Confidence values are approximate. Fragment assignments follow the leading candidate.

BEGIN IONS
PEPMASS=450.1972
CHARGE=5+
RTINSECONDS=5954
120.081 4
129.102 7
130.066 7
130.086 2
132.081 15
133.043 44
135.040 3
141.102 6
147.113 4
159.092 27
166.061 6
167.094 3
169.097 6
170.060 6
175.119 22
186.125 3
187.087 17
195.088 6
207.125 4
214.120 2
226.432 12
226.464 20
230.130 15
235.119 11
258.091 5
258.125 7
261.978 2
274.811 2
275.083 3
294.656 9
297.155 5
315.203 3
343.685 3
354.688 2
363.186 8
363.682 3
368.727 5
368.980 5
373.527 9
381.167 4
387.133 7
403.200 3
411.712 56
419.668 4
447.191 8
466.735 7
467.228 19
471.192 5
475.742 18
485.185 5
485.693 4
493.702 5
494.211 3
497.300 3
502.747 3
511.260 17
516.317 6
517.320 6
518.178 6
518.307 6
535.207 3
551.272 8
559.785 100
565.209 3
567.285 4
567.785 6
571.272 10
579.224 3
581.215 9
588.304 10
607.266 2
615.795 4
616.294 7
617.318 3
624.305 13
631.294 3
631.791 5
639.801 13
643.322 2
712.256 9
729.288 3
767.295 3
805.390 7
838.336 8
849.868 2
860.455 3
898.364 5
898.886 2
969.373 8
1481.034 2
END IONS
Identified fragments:
| m/z | ion |
|---|---|
| 175.119 | y1 |
| 588.304 | y4 |
| 294.656 | y4++ |
| 363.186 | y5++ |
| 411.712 | y6++ |
| 274.811 | y6+++ |
| 475.742 | y7++ |
| 511.260 | y8++ |
| 559.785 | y9++ |
| 373.527 | y9+++ |
| 639.801 | y10++ |
| 849.868 | y13++ |
| 258.125 | b2 |
| 838.336 | b7 |
| 419.668 | b7++ |
| 969.373 | b8 |
| 485.185 | b8++ |
| 565.209 | b9++ |
| 571.272 | y4-NH3 |
| 805.390 | y6-NH3 |
| 403.200 | y6-NH3++ |
| 467.228 | y7-NH3++ |
| 502.747 | y8-NH3++ |
| 551.272 | y9-NH3++ |
| 631.294 | y10-NH3++ |
| 230.130 | a2 |
| 141.102 | int(PA-CO) |
| 167.094 | int(GH-CO) |
| 169.097 | int(PA) |
| 195.088 | int(GH) |
| 207.125 | int(HP-CO) |
| 235.119 | int(HP) |
| 258.091 | int(PC[Carbamidomethyl]) |
| 297.155 | int(PAQ) |
| 381.167 | int(WGH) |
| 387.133 | int(PC[Carbamidomethyl]E) |
| 518.178 | int(PC[Carbamidomethyl]EM) |
| 133.043 | imm. C(cam) |
| 159.092 | imm. W |
| 631.791 | y10-NH3++ M+1 |
Proposed peptide: AWGHPC[Carbamidomethyl]EMC[Carbamidomethyl]PAQPHPC[Carbamidomethyl]RR
Estimated probability: 99%
PTMs: carbamidomethylation on C6, carbamidomethylation on C9 and carbamidomethylation on C16
Formula: C93H139N33O25S4
Matched intensity: 65%
Bonds covered: 11 of 17
Species: Homo sapiens
Precursor neutral mass: 2245.950 Da
Residues whose order the peaks leave open: A1-W2, G3-P5, C6-E7, P15-R17

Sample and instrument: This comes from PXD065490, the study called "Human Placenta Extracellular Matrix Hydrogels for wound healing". In terms of species, the sample is from Homo sapiens. Experimental condition: material: decellularized placental extracellular matrix. Cleaved with trypsin. Acquisition instrument: Orbitrap Exploris 480.